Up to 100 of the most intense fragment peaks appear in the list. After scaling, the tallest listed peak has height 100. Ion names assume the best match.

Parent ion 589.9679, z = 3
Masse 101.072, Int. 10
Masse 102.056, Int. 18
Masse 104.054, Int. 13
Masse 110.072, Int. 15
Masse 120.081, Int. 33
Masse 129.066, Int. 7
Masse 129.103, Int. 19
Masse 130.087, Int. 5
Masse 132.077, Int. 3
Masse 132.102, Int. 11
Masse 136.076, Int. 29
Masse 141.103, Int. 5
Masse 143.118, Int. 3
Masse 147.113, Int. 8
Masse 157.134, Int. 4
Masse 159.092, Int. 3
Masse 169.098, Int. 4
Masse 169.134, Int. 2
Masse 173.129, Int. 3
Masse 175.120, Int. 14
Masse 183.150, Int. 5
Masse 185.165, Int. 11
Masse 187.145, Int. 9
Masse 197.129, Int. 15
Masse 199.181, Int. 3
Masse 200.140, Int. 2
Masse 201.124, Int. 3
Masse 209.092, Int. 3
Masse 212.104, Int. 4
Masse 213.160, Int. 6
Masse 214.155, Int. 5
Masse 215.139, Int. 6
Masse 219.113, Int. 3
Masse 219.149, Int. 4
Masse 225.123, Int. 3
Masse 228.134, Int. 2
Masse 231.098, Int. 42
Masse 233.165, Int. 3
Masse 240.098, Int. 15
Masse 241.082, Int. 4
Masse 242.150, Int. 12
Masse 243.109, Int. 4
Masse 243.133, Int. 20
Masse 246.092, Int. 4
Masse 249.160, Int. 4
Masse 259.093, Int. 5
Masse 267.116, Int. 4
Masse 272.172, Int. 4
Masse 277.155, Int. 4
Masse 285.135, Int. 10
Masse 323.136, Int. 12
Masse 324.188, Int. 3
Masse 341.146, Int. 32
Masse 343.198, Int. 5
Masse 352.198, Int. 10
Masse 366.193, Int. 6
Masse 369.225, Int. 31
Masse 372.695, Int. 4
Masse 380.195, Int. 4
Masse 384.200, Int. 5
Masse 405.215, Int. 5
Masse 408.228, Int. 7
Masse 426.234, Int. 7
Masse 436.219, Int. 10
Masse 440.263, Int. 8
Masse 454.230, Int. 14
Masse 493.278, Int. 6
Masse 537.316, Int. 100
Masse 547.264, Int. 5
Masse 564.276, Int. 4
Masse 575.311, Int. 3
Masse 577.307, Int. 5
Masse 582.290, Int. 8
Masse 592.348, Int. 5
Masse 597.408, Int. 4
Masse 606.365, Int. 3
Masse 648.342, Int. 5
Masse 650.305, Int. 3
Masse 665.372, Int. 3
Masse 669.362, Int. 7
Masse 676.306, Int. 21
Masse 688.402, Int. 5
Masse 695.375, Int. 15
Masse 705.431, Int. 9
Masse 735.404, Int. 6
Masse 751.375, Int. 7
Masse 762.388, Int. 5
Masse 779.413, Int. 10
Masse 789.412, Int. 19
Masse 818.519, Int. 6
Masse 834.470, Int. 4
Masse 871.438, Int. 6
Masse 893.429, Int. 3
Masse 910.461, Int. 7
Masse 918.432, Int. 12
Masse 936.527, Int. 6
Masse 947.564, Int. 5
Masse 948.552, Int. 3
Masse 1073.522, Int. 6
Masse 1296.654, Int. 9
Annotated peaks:
* 175.120 = y1
* 272.172 = y2
* 369.225 = y3
* 440.263 = y4
* 537.316 = y5
* 665.372 = y6
* 779.413 = y7
* 910.461 = y8
* 1073.522 = y9
* 240.098 = b2
* 341.146 = b3
* 454.230 = b4
* 582.290 = b5
* 695.375 = b6
* 352.198 = y3-NH3
* 648.342 = y6-NH3
* 762.388 = y7-NH3
* 893.429 = y8-NH3
* 323.136 = b3-H2O
* 436.219 = b4-H2O
* 564.276 = b5-H2O
* 212.104 = a2
* 426.234 = a4
* 343.198 = internal-QTL
* 405.215 = internal-QLY
* 101.072 = Imm-Q
* 104.054 = Imm-M
* 136.076 = Imm-Y
Proposed peptides: {"[-17.0265]-QQTLQLYMNQPAPPR": "99%"}
Elemental formula: C78H122N22O23S; Calculated monoisotopic mass: 1766.8774 Da; Precursor mass error: +2.5 ppm; Backbone bonds with an ion: 13 of 14; Neutral mass: 1766.882 Da; Order not fixed by the main ion series: Q1-Q2

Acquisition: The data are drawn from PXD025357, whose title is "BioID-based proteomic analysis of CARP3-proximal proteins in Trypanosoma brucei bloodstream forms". The sample was obtained from Trypanosoma brucei. Sample details: material: cells; time: bloodstream form. Enzyme used for proteolysis: trypsin. These spectra were measured on Q Exactive. Note that fragments of known charge are reported as if singly charged.